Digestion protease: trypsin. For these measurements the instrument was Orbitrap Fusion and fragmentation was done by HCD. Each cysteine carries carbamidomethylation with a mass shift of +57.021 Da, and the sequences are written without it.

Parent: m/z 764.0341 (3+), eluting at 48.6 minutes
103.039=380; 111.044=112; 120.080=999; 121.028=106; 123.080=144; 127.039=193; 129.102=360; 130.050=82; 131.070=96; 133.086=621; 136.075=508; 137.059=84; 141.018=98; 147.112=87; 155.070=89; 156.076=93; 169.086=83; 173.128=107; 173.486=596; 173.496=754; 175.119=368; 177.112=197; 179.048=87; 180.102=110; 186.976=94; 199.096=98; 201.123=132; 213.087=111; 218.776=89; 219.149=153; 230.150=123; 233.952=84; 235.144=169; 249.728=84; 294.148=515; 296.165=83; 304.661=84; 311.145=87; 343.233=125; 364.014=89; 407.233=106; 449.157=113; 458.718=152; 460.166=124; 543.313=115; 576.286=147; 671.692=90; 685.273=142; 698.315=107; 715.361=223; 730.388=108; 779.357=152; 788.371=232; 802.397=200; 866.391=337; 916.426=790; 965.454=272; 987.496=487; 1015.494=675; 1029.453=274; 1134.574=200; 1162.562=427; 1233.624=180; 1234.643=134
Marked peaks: 147.112 = y1 +K, 294.148 = y2 +M[+15.9949], 407.233 = y3 +I, 779.357 = y7, 866.391 = y8 +S, 1029.453 = y9 +Y, 576.286 = b5, 788.371 = b7 +PD, 916.426 = b9 +AG, 458.718 = b9++, 1015.494 = b10 +V, 1162.562 = b11 +F, 129.102 = y1-H2O, 230.150 = y2-CH4SO, 343.233 = y3-CH4SO, 543.313 = y5-CH4SO, 715.361 = y7-CH4SO, 802.397 = y8-CH4SO, 965.454 = y9-CH4SO, 311.145 = b3-NH3, 156.076 = b3-NH3++, 987.496 = a10, 1134.574 = a11, 120.080 = imm. F, 136.075 = imm. Y
Potential peptides: {"GRNFTPDAGVFVYSGDEAIM[+15.9949]K": "99%"}
Modifications: oxidation on M20 | Calculated mass: 2289.0736 Da | Mass error: +3.0 ppm | Intensity explained: 54% | Cleavages seen: 11 of 20 | Neutral mass: 2289.080 Da